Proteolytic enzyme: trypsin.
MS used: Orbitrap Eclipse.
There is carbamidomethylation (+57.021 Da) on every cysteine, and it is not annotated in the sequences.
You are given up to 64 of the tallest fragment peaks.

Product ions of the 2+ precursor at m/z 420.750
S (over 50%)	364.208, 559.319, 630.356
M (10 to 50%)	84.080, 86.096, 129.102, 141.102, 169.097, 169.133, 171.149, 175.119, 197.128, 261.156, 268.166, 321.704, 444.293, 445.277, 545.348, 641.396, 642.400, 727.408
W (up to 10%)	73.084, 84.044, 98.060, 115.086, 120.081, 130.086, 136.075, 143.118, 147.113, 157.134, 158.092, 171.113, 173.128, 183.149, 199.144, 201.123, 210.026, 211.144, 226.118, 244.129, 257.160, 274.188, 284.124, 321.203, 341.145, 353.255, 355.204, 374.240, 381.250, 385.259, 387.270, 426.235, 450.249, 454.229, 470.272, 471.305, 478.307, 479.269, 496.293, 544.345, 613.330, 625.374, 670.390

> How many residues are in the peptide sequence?
The peptide is 8 residues long.

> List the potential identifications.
{"IPADGIVR": "99%"}

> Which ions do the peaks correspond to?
{"364.21": "y7++", "630.36": "y6", "559.32": "y5", "444.29": "y4", "86.10": "L/I immonium", "727.41": "y7", "141.10": "PA-CO internal", "175.12": "y1", "169.10": "PA internal", "284.12": "PAD internal", "183.15": "a2", "257.16": "y2-NH3", "211.14": "b2", "143.12": "GI-CO internal", "454.23": "b5", "274.19": "y2", "171.11": "GI internal", "341.15": "PADG internal", "355.20": "y7-H2O++", "387.27": "y3", "426.24": "a5", "158.09": "y1-NH3", "613.33": "y6-NH3"}
Probable second peptide in the scan: VVPVALNK [z=2] - y1 147.11, b2 199.14, y2 261.16, y3 374.24, y4 445.28, y5 544.35, y6 641.40